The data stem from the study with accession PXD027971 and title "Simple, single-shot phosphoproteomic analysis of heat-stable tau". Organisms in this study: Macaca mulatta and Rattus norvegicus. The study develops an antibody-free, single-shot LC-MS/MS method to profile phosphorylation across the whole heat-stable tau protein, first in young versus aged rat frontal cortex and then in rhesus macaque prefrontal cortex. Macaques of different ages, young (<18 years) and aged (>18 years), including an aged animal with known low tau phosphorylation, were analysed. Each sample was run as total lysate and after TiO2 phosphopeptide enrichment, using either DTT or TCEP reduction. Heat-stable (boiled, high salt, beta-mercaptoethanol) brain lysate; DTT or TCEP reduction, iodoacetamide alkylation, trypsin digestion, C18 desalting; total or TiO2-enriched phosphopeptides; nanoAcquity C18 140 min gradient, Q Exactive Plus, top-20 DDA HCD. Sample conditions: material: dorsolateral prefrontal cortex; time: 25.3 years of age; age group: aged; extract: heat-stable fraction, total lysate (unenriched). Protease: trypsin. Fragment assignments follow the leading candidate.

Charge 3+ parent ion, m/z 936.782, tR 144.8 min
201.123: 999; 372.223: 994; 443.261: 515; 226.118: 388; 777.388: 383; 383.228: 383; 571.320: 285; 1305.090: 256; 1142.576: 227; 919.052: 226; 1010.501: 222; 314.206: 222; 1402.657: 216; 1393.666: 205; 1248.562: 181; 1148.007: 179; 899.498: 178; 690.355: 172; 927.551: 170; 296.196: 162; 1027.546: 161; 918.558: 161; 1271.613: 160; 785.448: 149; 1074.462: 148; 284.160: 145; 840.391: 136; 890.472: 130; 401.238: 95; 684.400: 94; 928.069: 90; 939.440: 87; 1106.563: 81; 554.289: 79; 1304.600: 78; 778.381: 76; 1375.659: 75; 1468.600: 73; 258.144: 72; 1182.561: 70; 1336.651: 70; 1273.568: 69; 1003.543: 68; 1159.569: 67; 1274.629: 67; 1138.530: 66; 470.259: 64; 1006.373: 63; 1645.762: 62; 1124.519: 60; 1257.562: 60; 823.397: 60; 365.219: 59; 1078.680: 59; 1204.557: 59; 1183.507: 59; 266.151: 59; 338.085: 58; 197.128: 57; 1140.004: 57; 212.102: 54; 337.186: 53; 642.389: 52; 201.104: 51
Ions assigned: 372.223 = y3 +PQK; 443.261 = y4 +A; 571.320 = y5 +Q; 684.400 = y6 +I; 785.448 = y7 +T; 899.498 = y8 +N; 1027.546 = y9 +Q; 1142.576 = y10 +D; 1271.613 = y11 +E; 1402.657 = y12 +M; 1645.762 = y14 +DK; 823.397 = y14++; 1074.462 = y18++; 1148.007 = y19++ +F; 1204.557 = y20++ +L; 1304.600 = y22++ +LS; 201.123 = b2 +TV; 314.206 = b3 +L; 401.238 = b4 +S; 258.144 = y2-NH3; 554.289 = y5-NH3; 296.196 = b3-H2O; 383.228 = b4-H2O; 226.118 = int(PQ)
ID: TVLSLFDEEEDKMEDQNTIQAPQK
Match confidence: firm
Formula: C119H190N30O46S
Calculated mass: 2807.3171 Da
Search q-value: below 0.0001